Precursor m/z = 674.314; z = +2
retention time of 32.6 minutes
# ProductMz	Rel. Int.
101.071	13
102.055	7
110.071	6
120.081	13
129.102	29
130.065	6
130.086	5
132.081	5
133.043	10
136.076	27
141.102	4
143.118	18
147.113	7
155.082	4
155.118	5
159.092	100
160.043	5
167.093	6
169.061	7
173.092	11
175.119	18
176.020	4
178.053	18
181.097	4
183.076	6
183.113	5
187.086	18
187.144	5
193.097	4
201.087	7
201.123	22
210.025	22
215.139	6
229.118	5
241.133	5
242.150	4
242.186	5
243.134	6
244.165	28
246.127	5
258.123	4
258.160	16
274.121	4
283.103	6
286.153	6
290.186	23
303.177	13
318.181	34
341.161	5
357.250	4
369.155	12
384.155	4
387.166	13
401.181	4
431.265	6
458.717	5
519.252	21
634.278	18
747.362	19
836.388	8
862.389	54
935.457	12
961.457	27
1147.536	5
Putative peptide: EAWVDIDSEQR
Probability: 99%
Other contenders: none in contention
Mods: none | Formula: C57H86N16O22 | Calculated mass: 1346.6103 Da | Matched intensity: 48% | Cleavages seen: 8 of 10 | Neutral mass: 1346.613 Da | Stretches of unproven order: E1-A2, S8-E9
Identified fragments:
101.071: immonium Q
102.055: a1
159.092: immonium W
173.092: a2
175.119: y1
183.076: b2-H2O
201.087: b2
201.123: internal-DI-CO
229.118: internal-DI
258.123: internal-AW
286.153: y2-NH3
303.177: y2
369.155: b3-H2O
387.166: b3
401.181: internal-WVD
519.252: y4
634.278: y5
747.362: y6
862.389: y7
961.457: y8
1147.536: y9

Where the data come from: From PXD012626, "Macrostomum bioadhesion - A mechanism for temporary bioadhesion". Origin (species): Macrostomum lignano. Recorded for this sample: strain: DV1; material: adhesive footprints. The protein sample was treated with trypsin for digestion. Instrument = Q Exactive; fragmentation = HCD.